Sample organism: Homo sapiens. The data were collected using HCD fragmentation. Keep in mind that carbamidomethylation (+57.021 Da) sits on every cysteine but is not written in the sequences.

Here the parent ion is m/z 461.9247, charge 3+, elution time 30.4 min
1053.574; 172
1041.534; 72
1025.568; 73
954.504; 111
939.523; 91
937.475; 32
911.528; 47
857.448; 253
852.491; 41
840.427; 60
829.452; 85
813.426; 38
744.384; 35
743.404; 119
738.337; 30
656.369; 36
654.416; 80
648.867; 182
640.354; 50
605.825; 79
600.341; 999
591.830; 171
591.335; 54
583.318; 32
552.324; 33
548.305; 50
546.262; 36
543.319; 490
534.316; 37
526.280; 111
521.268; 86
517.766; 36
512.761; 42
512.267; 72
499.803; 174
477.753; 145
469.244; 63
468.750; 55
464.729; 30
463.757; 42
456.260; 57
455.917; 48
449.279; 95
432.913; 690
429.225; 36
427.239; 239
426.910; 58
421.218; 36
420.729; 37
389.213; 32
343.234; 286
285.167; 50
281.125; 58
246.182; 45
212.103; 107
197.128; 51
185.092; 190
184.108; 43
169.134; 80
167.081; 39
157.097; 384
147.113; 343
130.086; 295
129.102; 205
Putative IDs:
1) SPNSTSRPTLPVK	near certain
Elemental formula: C59H102N18O20
Calculated mass: 1382.7518 Da
Source protein: SUZ RNA-binding domain-containing (SZRD1, Q7Z422)
Position in protein: 74-86
Observed mass: 1382.752 Da
Residues the ladder does not order: S6-R7, P8-T9
Ion assignments: 129.10 (y1-H2O); 130.09 (y1-NH3); 147.11 (y1); 157.10 (a2); 167.08 (b2-H2O); 169.13 (int. PV-CO); 184.11 (int. PN-CO); 185.09 (b2); 197.13 (int. PV); 212.10 (int. PN); 246.18 (y2); 281.13 (b3-H2O); 343.23 (y3); 432.91 (y12³⁺); 449.28 (y8²⁺); 455.92 (parent-H2O³⁺); 464.73 (b9²⁺); 499.80 (y9²⁺); 512.27 (b10-H2O²⁺); 512.76 (b10-NH3²⁺); 521.27 (b10²⁺); 534.32 (y10-H2O²⁺); 543.32 (y10²⁺); 591.34 (y11-H2O²⁺); 591.83 (y11-NH3²⁺); 600.34 (y11²⁺); 640.35 (y12-NH3²⁺); 648.87 (y12²⁺); 654.42 (y6); 1041.53 (b10)